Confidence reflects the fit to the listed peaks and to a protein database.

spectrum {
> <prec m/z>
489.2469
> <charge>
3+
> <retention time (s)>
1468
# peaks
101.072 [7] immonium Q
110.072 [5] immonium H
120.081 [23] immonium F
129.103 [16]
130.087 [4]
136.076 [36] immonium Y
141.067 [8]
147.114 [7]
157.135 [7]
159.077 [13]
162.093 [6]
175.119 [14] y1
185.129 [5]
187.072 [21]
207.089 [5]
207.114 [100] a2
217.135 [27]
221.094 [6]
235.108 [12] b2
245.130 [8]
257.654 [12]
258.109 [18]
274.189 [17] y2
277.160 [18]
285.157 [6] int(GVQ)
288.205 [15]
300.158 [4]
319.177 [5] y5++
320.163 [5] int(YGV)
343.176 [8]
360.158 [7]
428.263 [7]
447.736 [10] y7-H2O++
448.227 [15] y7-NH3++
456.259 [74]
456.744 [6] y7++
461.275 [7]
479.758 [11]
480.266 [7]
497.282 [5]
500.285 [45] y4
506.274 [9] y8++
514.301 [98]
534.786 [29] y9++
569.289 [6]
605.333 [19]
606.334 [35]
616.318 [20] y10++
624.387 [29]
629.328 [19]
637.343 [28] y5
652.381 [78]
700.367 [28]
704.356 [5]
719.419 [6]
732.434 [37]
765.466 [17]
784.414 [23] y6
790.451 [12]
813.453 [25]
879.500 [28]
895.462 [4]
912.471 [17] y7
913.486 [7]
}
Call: SFYGVQFHPEVR
Confidence: firm, 99%
Not ruled out: nothing close
Mods: none
Formula: C69H96N18O18
Theoretical neutral mass: 1464.7150 Da
Precursor mass error: +2.6 ppm
Explained intensity: 36%
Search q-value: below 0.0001
Source protein: GMP synthase [glutamine-hydrolyzing] (guaA, A0A8S0VWK5)
Protein positions: 165-176
Organism: Acididesulfobacillus acetoxydans
Order not shown by the fragments: S1-F2, P9-E10
Probable co-eluting peptide: RGEIPVLADPELR, 3+, precursor 488.95. Ions: 288.205 is y2 | 343.176 is b3 | 456.259 is b4 | 514.301 is y4 | 629.328 is y5 | 652.381 is b6 | 700.367 is y6 | 765.466 is b7 | 813.453 is y7

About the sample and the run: The sample is from Acididesulfobacillus acetoxydans. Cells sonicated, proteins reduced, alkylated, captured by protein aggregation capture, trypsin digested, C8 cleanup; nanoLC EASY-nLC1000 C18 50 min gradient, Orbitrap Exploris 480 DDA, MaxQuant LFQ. The sample: strain: DSM 29876; material: cells; medium: anoxic basal medium with glycerol and yeast extract; time: mid-exponential phase; treatment: nitrate as electron acceptor (20 mM nitrate). The digesting enzyme was trypsin. The instrument in this experiment was Orbitrap Exploris 480; ions were fragmented by HCD.